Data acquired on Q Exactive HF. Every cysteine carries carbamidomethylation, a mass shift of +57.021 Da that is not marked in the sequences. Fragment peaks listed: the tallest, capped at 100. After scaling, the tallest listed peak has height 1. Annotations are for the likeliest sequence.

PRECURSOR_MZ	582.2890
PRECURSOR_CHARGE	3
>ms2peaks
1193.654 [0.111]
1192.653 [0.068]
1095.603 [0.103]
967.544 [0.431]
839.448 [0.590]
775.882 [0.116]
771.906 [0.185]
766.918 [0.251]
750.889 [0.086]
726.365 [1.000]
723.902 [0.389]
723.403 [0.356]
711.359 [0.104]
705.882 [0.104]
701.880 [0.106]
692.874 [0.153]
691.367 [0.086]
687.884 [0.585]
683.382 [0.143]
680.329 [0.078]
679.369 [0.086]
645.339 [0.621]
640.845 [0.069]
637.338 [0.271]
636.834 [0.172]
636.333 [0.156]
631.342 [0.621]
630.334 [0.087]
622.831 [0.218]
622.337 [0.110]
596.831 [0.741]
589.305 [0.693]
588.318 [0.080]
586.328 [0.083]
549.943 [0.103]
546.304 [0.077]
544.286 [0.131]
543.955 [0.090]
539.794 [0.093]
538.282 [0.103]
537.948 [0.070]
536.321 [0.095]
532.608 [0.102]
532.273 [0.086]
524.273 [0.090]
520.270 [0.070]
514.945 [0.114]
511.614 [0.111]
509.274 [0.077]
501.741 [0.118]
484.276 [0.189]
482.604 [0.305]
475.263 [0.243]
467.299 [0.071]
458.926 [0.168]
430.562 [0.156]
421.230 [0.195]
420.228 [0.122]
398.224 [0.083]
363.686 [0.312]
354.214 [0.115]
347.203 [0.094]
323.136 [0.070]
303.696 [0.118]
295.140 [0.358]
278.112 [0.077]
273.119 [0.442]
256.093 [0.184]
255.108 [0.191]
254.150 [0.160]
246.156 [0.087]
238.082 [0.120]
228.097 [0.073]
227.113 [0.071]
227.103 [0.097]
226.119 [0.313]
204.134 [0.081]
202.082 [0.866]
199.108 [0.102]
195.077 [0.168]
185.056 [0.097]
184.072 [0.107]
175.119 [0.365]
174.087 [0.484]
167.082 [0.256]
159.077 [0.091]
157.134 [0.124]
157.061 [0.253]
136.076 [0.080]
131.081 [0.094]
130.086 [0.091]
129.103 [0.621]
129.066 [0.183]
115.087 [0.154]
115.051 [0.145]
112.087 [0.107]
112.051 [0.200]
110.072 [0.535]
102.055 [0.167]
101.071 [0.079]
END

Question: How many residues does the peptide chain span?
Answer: It contains 15 residues.

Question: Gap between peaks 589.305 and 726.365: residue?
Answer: Taking the difference yields 137.060, in agreement with histidine (H), residue mass 137.059.

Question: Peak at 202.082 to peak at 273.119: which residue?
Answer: The gap comes to 71.037. The residue that fits is alanine (A), residue mass 71.037.

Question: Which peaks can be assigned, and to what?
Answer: 175.119 is y1; 246.156 is y2; 347.203 is y3; 475.263 is y4; 589.305 is y5; 726.365 is y6; 363.686 is y6(2+); 839.448 is y7; 420.228 is y7(2+); 967.544 is y8; 484.276 is y8(2+); 1095.603 is y9; 1192.653 is y10; 596.831 is y10(2+); 680.329 is y11(2+); 202.082 is b2; 273.119 is b3; 539.794 is y9-NH3(2+); 588.318 is y10-NH3(2+); 631.342 is y11-H3PO4(2+); 687.884 is y12-H3PO4(2+); 723.403 is y13-H3PO4(2+); 766.918 is y14-H3PO4(2+); 184.072 is b2-H2O; 185.056 is b2-NH3; 255.108 is b3-H2O; 256.093 is b3-NH3; 501.741 is b9-NH3(2+); 174.087 is a2; 131.081 is SA-CO internal; 159.077 is SA internal; 226.119 is PQ internal; 354.214 is PQK internal; 467.299 is PQKI internal; 101.071 is imm(Q); 110.072 is imm(H); 112.087 is imm(R-NH3); 723.902 is y13-H3PO4(2+) M+1

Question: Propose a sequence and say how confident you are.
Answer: NSAIS(+79.97)PQKIHNQTAR
P(correct): 99%

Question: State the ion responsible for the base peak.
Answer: The ion at m/z 726.365 is y6, corresponding to the last 6 residues (HNQTAR), charge 1+.

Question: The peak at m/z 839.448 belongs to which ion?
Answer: At m/z 839.448: y7, corresponding to the last 7 residues (IHNQTAR), charge 1+.

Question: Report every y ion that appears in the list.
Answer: y1, y2, y3, y4, y5, y6, y7, y8, y9, y10 and y11.